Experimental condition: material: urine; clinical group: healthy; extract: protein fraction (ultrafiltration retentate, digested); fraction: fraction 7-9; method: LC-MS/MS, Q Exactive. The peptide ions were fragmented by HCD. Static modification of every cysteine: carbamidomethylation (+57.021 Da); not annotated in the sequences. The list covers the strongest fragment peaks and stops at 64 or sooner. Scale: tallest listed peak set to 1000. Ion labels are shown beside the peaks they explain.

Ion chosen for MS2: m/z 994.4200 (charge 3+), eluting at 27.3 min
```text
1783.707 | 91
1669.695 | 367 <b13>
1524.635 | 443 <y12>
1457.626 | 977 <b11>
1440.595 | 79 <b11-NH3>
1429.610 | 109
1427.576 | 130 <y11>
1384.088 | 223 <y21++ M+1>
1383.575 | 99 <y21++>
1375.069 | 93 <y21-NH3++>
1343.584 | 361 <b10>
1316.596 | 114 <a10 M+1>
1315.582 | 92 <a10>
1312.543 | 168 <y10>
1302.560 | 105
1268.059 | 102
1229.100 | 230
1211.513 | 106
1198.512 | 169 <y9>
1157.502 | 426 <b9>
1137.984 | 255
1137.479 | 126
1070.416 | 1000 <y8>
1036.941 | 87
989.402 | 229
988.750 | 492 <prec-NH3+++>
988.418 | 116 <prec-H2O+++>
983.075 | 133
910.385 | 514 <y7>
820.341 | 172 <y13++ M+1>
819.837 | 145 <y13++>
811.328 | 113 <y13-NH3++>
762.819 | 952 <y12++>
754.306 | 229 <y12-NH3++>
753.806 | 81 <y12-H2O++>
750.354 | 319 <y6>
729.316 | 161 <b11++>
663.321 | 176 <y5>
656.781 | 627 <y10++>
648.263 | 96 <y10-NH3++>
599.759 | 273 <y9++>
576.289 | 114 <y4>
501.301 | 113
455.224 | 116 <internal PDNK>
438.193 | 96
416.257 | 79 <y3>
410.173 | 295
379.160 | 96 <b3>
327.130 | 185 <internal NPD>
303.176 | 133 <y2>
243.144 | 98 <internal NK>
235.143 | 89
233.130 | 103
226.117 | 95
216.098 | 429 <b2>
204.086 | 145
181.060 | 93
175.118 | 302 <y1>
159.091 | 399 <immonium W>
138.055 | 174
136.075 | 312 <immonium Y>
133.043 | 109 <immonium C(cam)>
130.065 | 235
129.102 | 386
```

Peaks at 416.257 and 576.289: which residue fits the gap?
The residue mass of cysteine (C) with carbamidomethylation is 160.031, which matches the gap of 160.032.

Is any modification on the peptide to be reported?
The answer is no.

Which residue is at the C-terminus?
R, arginine.

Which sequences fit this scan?
  SQYCGRLEYWNPDNKCCSSCLQR (prob. 0.99)

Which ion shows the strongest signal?
The peak at m/z 1070.416 belongs to y8, i.e. the last 8 residues (CCSSCLQR), charge 1+.

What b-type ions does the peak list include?
b2, b3, b9, b10, b11 and b13.

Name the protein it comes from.
IGF-like family receptor 1 (IGFLR1, Q9H665), residues 23 to 45.

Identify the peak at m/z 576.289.
It is y4 at m/z 576.289: the last 4 residues (CLQR), charge 1+.